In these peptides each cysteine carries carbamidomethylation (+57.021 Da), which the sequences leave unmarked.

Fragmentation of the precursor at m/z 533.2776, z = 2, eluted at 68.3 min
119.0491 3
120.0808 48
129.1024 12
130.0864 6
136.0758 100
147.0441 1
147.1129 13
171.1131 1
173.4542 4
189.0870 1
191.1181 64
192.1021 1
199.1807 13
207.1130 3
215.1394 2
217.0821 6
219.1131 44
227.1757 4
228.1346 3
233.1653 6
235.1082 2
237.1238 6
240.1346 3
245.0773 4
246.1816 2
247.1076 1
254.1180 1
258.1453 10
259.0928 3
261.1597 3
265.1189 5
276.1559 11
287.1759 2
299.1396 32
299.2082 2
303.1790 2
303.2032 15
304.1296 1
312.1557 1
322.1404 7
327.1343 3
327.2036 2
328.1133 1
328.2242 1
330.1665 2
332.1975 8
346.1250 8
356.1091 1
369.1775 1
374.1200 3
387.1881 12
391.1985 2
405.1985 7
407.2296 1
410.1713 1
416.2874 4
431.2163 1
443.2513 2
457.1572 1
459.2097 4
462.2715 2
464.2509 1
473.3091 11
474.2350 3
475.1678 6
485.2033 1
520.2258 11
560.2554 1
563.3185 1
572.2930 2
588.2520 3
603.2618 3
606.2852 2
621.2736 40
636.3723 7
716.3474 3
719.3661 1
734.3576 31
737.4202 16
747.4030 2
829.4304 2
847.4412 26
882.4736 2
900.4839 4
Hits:
1) AFLITDEEK - 99%
Modified residues: none; Chemical formula: C48H76N10O17; Theoretical neutral mass: 1064.5390 Da; Mass error: +1.6 ppm; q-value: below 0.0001; Organism: Fusobacterium nucleatum; Observed mass: 1064.541 Da; Order taken from the database: A1-F2
Peak assignments: immonium F = 120.0808 | y1-H2O = 129.1024 | y1-NH3 = 130.0864 | y1 = 147.1129 | internal TD-CO = 189.0870 | a2 = 191.1181 | internal LI-CO = 199.1807 | internal IT = 215.1394 | internal TD = 217.0821 | b2 = 219.1131 | internal LI = 227.1757 | internal FL-CO = 233.1653 | internal DE = 245.0773 | y2-H2O = 258.1453 | internal EE = 259.0928 | internal FL = 261.1597 | y2 = 276.1559 | internal ITD-H2O = 312.1557 | internal TDE-H2O = 328.1133 | internal LIT = 328.2242 | internal ITD = 330.1665 | b3 = 332.1975 | internal TDE = 346.1250 | internal DEE-H2O = 356.1091 | internal DEE = 374.1200 | y3-H2O = 387.1881 | y3 = 405.1985 | internal LITD = 443.2513 | internal ITDE = 459.2097 | internal TDEE = 475.1678 | y4 = 520.2258 | y5-H2O = 603.2618 | y5 = 621.2736 | y6-H2O = 716.3474 | y6 = 734.3576 | y7-H2O = 829.4304 | y7 = 847.4412
Probably mixed in: YYTYGIGVK (2+, m/z 532.28): y2 = 246.1816 | y3 = 303.2032 | b2 = 327.1343 | y4 = 416.2874 | y5 = 473.3091 | y6 = 636.3723 | y7 = 737.4202 | y8 = 900.4839

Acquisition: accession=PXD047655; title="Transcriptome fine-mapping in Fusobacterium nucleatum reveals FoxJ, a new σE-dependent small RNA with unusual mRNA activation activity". The sample was sourced from Fusobacterium nucleatum subsp. nucleatum ATCC 23726. Sample details: strain: ATCC 23726; material: cells; genome: NZ_CP028109.1. The protein sample was treated with trypsin for digestion. MS instrument: Orbitrap Fusion | fragmentation: HCD.